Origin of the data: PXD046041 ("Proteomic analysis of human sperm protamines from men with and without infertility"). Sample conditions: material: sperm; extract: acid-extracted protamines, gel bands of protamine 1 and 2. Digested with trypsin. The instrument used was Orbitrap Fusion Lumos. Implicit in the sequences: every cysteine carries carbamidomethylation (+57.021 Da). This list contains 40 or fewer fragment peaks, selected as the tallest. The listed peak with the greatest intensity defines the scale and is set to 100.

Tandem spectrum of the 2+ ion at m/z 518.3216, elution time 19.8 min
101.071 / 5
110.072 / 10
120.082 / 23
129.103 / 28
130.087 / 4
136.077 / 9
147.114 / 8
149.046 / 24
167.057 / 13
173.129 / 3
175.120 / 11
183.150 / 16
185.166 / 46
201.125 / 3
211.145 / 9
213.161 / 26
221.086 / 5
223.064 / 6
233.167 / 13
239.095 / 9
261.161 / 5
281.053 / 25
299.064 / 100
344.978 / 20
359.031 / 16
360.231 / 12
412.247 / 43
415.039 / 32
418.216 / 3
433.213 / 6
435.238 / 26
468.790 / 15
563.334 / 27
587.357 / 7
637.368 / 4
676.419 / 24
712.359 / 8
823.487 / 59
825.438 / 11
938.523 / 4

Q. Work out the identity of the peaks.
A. 175.120 (y1 +R), 435.238 (y3 +PY), 563.334 (y4 +K), 676.419 (y5 +I), 823.487 (y6 +F), 412.247 (y6 2+), 468.790 (y7 2+ +I), 213.161 (b2 +VI), 360.231 (b3 +F), 185.166 (a2), 233.167 (int(IF-CO)), 261.161 (int(IF)), 120.082 (immonium F), 136.077 (immonium Y)

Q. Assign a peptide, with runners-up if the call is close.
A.
1. VIFIKPYR | 0.99

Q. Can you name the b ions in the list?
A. b2 and b3.

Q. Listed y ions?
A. y1, y3, y4, y5, y6 and y7.